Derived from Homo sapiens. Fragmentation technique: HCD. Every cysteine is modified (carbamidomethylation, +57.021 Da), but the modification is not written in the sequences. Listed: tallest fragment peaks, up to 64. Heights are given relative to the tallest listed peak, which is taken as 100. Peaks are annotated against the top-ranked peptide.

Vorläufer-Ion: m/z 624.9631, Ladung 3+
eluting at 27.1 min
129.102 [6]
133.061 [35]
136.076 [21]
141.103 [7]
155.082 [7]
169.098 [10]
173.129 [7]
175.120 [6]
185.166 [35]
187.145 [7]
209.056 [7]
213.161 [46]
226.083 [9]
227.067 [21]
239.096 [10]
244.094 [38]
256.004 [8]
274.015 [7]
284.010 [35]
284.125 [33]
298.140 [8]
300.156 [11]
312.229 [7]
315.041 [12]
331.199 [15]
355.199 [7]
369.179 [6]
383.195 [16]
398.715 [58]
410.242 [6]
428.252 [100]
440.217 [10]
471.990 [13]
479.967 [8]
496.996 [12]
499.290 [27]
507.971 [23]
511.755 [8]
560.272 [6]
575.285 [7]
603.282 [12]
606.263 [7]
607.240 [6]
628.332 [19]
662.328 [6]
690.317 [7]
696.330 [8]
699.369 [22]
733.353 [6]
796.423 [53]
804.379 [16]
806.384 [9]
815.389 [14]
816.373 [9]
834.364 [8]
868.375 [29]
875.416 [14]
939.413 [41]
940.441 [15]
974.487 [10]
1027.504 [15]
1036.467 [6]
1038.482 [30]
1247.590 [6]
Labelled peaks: 331.199 = y3, 428.252 = y4, 499.290 = y5, 628.332 = y6, 699.369 = y7, 796.423 = y8, 398.715 = y8^2, 1027.504 = y11, 1247.590 = y13, 815.389 = y17^2, 244.094 = b2, 129.102 = y1-18, 410.242 = y4-18, 806.384 = y17-18^2, 226.083 = b2-18, 227.067 = b2-17, 284.125 = PGE internal, 298.140 = PAE internal, 369.179 = PAEA internal, 383.195 = PGEV internal, 440.217 = PGEVG internal, 603.282 = PGEVGY internal, 136.076 = Y immonium
Best candidate: DQPGEVGYSGSPAEAPPSK (prob. 0.99)
Formula: C80H121N21O31
Mass error: +7.3 ppm
Source protein: RalBP1-associated Eps domain-containing protein 1 (REPS1, Q96D71)
Residues: 382-400
Measured neutral mass: 1871.867 Da
Order not fixed by the main ion series: D1-Q2, P3-V6, G7-Y8, S9-S11, P17-K19